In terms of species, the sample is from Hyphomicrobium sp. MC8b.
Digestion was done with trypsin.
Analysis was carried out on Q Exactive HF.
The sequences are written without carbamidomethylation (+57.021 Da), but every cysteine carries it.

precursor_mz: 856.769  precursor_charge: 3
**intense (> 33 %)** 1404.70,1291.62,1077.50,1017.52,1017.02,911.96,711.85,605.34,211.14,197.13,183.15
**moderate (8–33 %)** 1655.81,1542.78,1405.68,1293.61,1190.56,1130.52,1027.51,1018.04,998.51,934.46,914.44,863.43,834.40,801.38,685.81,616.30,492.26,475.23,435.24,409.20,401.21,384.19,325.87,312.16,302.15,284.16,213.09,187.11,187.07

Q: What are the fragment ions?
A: {"y3": 435.24, "y4": 492.26, "y5": 605.34, "y7": 834.40, "y9": 1077.50, "y10": 1190.56, "y11": 1291.62, "y12": 1404.70, "y14": 1655.81, "b2": 211.14, "b10": 1027.51, "y4-NH3": 475.23, "a2": 183.15, "internal VS": 187.11, "internal PV": 197.13, "internal PVS": 284.16}

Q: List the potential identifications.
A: {"LPVSCGVSINHLTLNENDIGPYR": 0.99}

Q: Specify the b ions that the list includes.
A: b2 and b10.

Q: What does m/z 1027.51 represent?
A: That peak, m/z 1027.51, is b10: the first 10 residues (LPVSCGVSIN), charge 1+.

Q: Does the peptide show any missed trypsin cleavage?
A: No missed cleavages.